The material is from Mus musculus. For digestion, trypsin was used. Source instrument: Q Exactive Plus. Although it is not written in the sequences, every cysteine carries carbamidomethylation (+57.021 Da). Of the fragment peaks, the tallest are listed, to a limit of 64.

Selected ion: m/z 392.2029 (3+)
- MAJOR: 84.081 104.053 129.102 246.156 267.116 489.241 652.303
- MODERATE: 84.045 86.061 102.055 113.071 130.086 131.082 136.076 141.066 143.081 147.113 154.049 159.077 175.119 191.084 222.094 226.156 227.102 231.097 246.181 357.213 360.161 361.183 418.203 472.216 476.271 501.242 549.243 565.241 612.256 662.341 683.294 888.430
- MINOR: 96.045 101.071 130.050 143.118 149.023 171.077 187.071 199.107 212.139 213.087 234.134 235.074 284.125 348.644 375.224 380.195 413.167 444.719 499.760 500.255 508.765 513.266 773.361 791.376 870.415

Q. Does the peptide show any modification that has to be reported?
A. The answer is no.

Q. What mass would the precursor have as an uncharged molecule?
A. First m/z − 1.00728, then × 3: 1173.587 Da.

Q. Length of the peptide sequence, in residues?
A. Peptide length = 11 residues.

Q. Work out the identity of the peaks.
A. y1+ at 147.113 | y2+ at 246.181 | y3+ at 375.224 | y4+ at 476.271 | y6+ at 662.341 | y7+ at 791.376 | y8+ at 888.430 | y8++ at 444.719 | y9++ at 508.765 | b2+ at 159.077 | b5+ at 513.266 | y1-H2O+ at 129.102 | y1-NH3+ at 130.086 | y3-H2O+ at 357.213 | y7-H2O+ at 773.361 | y8-H2O+ at 870.415 | y9-H2O++ at 499.760 | y9-NH3++ at 500.255 | b2-H2O+ at 141.066 | a2+ at 131.082 | PEG internal at 284.125 | PEGE internal at 413.167 | E-H2O immonium at 84.045 | K-NH3 immonium at 84.081 | E immonium at 102.055

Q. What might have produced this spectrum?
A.
- GTKPEGETEVK (confident)

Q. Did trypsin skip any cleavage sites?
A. None.

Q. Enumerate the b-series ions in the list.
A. b2 and b5.

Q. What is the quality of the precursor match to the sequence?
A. The error is -0.7 ppm relative to the theoretical m/z of 392.2032.

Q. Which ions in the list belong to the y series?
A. y1, y2, y3, y4, y6, y7, y8 and y9.